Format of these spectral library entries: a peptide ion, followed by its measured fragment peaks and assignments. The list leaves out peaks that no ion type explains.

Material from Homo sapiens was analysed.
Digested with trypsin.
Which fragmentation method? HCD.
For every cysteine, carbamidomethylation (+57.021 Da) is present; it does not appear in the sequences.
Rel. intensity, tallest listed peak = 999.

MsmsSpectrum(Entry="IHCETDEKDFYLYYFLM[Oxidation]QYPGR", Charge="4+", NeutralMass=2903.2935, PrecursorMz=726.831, mzs=[101.071, 110.071, 120.081, 136.075, 155.081, 175.118, 223.154, 232.138, 233.163, 249.159, 251.149, 261.158, 276.099, 277.155, 283.142, 299.137, 311.138, 312.166, 327.133, 329.192, 411.178, 426.163, 492.258, 603.286, 620.313, 638.265, 703.350, 719.796, 767.342, 776.344, 816.432, 857.874, 880.430, 885.335, 963.503], intensities=[30, 109, 653, 999, 28, 194, 32, 33, 27, 35, 356, 24, 38, 55, 27, 125, 115, 99, 31, 445, 55, 50, 184, 132, 248, 30, 330, 54, 195, 48, 194, 55, 99, 50, 126], label=["imm. Q", "imm. H", "imm. F", "imm. Y", "int PG", "y1", "a2", "y2", "int FL-CO", "int YL-CO", "b2", "int FL", "int M[Oxidation]Q", "int YL", "int FY-CO", "int YY-CO", "int FY", "y3-NH3", "int YY", "y3", "b3", "int DFY", "y4", "y5-NH3", "y5", "b10++", "y6-CH4SO", "b11++", "y6", "b12++", "y7-CH4SO", "b13++", "y7", "b7", "y8-CH4SO"])
Posterior probability: 0.99

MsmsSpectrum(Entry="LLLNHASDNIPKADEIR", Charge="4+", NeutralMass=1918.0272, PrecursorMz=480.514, mzs=[70.066, 84.045, 84.081, 86.097, 87.056, 88.040, 102.055, 110.071, 175.118, 199.180, 227.175, 288.203, 365.192, 414.732, 417.245, 489.251, 527.266, 528.294, 564.960, 602.653, 603.311, 664.841, 733.369, 828.457], intensities=[87, 94, 26, 999, 99, 45, 115, 108, 29, 205, 64, 63, 27, 95, 17, 54, 25, 17, 28, 23, 56, 27, 24, 67], label=["imm. P", "imm. E-H2O", "imm. K-NH3", "imm. L/I", "imm. N", "imm. D", "imm. E", "imm. H", "y1", "a2", "b2", "y2", "int LNH", "y7++", "y3", "y13+++", "y14+++", "y9++", "y15+++", "y16+++", "y5", "y12++", "y13++", "y7"])
Posterior probability: 0.99